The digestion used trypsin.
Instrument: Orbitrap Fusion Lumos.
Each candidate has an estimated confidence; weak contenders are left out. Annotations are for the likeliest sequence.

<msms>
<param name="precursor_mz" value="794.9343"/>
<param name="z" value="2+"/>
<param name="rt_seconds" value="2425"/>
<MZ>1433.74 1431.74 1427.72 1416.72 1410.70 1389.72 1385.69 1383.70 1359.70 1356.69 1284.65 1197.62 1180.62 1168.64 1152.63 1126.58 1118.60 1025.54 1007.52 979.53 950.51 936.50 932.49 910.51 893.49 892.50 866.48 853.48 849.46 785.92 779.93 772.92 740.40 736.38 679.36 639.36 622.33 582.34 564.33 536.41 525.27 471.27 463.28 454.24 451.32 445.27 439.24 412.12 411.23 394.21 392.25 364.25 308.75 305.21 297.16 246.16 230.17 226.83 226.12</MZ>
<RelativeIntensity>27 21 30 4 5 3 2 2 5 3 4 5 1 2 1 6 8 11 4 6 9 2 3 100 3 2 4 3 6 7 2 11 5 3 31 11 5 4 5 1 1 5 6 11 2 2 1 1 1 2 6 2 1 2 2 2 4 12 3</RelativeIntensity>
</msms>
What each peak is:
226.12 → internal PQ
246.16 → y2
297.16 → internal APQ
305.21 → tag ion
364.25 → a1
392.25 → b1
394.21 → internal PAPQ
445.27 → b2-H2O
454.24 → y4-NH3
463.28 → b2
471.27 → y4
525.27 → y5-NH3
564.33 → b3
622.33 → y6-NH3
639.36 → y6
679.36 → b4
736.38 → b5
740.40 → y7
785.92 → precursor-H2O²⁺
849.46 → b6
853.48 → y8
892.50 → y9-H2O
893.49 → y9-NH3
910.51 → y9
932.49 → b7-H2O
950.51 → b7
1007.52 → y10-H2O
1025.54 → y10
1118.60 → b9
1126.58 → y11
1197.62 → y12
Leading candidate: [TMTpro]-SATN[Deamidated]GLTPAPQAR
Posterior probability: 99%
Theoretical neutral mass: 1587.8541 Da
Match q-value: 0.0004
Observed mass: 1587.854 Da
Order not shown by the fragments: P8-A9, P10-Q11, A12-R13